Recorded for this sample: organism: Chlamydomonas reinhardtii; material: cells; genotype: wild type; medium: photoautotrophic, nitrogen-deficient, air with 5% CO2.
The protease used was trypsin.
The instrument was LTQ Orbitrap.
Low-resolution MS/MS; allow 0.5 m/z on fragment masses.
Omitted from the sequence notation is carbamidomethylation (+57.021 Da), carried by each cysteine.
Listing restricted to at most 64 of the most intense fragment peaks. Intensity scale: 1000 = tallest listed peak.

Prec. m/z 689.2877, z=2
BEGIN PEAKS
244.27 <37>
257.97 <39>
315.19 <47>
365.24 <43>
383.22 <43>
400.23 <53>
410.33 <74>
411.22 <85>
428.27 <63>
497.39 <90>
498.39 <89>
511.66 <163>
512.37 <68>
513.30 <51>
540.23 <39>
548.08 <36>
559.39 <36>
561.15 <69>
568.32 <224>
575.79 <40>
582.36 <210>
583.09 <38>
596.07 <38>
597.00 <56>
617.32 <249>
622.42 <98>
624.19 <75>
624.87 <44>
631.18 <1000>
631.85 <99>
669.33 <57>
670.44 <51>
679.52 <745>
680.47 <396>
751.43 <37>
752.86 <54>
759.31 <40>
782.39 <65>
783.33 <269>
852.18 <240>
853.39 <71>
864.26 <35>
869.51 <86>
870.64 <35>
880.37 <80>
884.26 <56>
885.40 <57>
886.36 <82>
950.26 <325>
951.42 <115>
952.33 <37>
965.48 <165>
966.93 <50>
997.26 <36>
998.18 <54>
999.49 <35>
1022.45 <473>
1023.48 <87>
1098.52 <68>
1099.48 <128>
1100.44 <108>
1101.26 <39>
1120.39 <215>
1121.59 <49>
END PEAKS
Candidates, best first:
1. SGLGLS[Phospho]GDLSS[Phospho]PK (0.95)
PTMs: phosphorylation on S6 and phosphorylation on S11 | Formula: C51H90N14O26P2 | Precursor error: -1.3 ppm | Cleavages seen: 8 of 12 | Precursor neutral mass: 1376.561 Da | Order not fixed by the main ion series: S1-G2, G7-L9, P12-K13
Peak identities:
y2 244.27
b4 315.19
b5-H2O 410.33
y3 411.22
b5 428.27
b6-H3PO4 497.39
y10-H3PO4(2+) 511.66
y5-H3PO4 513.30
y11-H3PO4(2+) 568.32
y11(2+) 617.32
b8-H3PO4 669.33
b9-H3PO4 782.39
y7 783.33
b10-H3PO4 869.51
b10-H3PO4 iso1 870.64
b9 880.37
y8 950.26
y8 iso1 951.42
y9-H3PO4 965.48
y10-H3PO4 1022.45
y10-H3PO4 iso1 1023.48
y10 1120.39